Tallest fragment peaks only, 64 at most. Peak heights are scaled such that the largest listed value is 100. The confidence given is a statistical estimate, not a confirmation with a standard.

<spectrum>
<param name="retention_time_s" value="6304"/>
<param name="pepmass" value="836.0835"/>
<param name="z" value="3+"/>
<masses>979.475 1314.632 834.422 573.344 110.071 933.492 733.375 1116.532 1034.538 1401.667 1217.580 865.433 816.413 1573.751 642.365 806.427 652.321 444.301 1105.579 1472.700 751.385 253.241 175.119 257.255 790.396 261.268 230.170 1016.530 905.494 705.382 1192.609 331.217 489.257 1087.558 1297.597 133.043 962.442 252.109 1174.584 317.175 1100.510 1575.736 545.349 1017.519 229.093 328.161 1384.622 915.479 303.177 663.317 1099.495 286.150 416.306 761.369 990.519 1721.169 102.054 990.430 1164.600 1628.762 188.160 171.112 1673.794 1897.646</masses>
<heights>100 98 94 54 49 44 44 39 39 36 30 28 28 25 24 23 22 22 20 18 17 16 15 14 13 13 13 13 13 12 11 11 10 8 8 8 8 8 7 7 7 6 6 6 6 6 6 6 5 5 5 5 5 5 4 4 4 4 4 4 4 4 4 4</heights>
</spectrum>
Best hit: (tmt)-TLEC(cam)TVTASPTHNNVYWQR
How sure: very high
Calculated monoisotopic mass: 2505.2273 Da
Precursor mass error: +0.5 ppm
Matched intensity: 86%
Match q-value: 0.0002
Protein match: Hemicentin (MGAL_10B039176, A0A8B6HCL2)
Position in protein: 2662-2680
Neutral mass: 2505.229 Da
Order not fixed by the main ion series: none
Fragment matches:
102.054 → immonium E
110.071 → immonium H
133.043 → immonium C(cam)
175.119 → y1
229.093 → int. NN
230.170 → intact tag
252.109 → int. HN
286.150 → y2-NH3
303.177 → y2
328.161 → int. NNV
331.217 → b1
416.306 → a2
444.301 → b2
489.257 → y3
545.349 → a3
573.344 → b3
652.321 → y4
663.317 → int. PTHNNV
705.382 → a4
733.375 → b4
751.385 → y5
806.427 → a5
816.413 → b5-H2O
834.422 → b5
865.433 → y6
905.494 → a6
915.479 → b6-H2O
933.492 → b6
962.442 → y7-NH3
979.475 → y7
1016.530 → b7-H2O
1034.538 → b7
1087.558 → b8-H2O
1105.579 → b8
1116.532 → y8
1192.609 → b9
1217.580 → y9
1297.597 → y10-NH3
1314.632 → y10
1401.667 → y11
1472.700 → y12
1573.751 → y13

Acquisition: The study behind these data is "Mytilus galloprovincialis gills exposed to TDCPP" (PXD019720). In terms of species, the sample is from Mytilus galloprovincialis. Sample conditions: run type: fraction series; material: gills; mixed conditions: control, solvent control (acetone) and TDCPP 10 µg/L at 7 and 28 days; extract: high pH reversed-phase peptide fraction; fraction: fraction 7. Enzyme used for proteolysis: trypsin. Data were collected on LTQ Orbitrap Elite.